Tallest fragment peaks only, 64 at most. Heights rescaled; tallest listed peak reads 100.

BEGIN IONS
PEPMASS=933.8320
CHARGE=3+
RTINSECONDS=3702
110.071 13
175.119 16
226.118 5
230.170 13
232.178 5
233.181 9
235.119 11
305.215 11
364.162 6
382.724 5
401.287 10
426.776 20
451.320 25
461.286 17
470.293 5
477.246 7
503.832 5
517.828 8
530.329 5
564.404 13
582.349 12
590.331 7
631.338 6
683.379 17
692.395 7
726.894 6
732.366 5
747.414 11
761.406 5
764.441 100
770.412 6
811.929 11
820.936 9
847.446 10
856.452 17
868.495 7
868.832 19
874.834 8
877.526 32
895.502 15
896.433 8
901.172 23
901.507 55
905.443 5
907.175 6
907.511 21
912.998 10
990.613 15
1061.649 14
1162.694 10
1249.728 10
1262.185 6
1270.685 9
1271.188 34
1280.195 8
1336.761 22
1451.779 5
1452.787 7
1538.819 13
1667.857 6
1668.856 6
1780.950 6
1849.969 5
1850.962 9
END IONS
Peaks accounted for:
175.119 → y1 +R
401.287 → y3 +LI
530.329 → y4 +E
764.441 → y6 +PH
382.724 → y6++
877.526 → y7 +I
990.613 → y8 +I
1061.649 → y9 +A
1162.694 → y10 +T
1249.728 → y11 +S
1336.761 → y12 +S
1451.779 → y13 +D
1538.819 → y14 +S
1667.857 → y15 +E
1780.950 → y16 +L
426.776 → b2++ +(+304.21)-K(+304.21)D
631.338 → b5++ +S(+79.97)LE
732.366 → b7++ +SD
905.443 → b11++
747.414 → y6-NH3
761.406 → y14-NH3++
1849.969 → y17-H3PO4
461.286 → b3-H3PO4++
517.828 → b4-H3PO4++
582.349 → b5-H3PO4++
683.379 → b7-H3PO4++
1452.787 → b8-H3PO4
726.894 → b8-H3PO4++
770.412 → b9-H3PO4++
820.936 → b10-H3PO4++
856.452 → b11-H3PO4++
896.433 → b11-H2O++
912.998 → b12-H3PO4++
901.172 → parent-H3PO4+++
235.119 → internal PH
364.162 → internal PHE
477.246 → internal IPHE
590.331 → internal PHELI
110.071 → imm H
305.215 → intact tag
901.507 → parent-H3PO4+++ isotope
1668.856 → y15 isotope
1850.962 → y17-H3PO4 isotope
Sequences that fit: {"(+304.21)-K(+304.21)DS(+79.97)LESDSSTAIIPHELIR": "99%"}
Mods: a TMTpro tag on the N-terminus, a TMTpro tag on K1 and phosphorylation on S3 | Calculated mass: 2798.4712 Da | Share of listed intensity explained: 71% | Bonds covered: 15 of 18 | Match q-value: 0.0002 | Taxon: Homo sapiens | Neutral mass: 2798.474 Da | Residues the ladder does not order: K1-D2, P14-H15

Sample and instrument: Origin (species): Homo sapiens. Sample conditions: strain: HEC-50B; material: cells; time: 12 days culture; extract: phosphopeptides (Fe-NTA enrichment); mixed conditions: wild type and MAPK14 knockout, 2D monolayer and 3D spheroid; fraction: 4. Proteolysis was carried out with trypsin. Mass spectrometer: Orbitrap Exploris 480. Fragmentation method: HCD.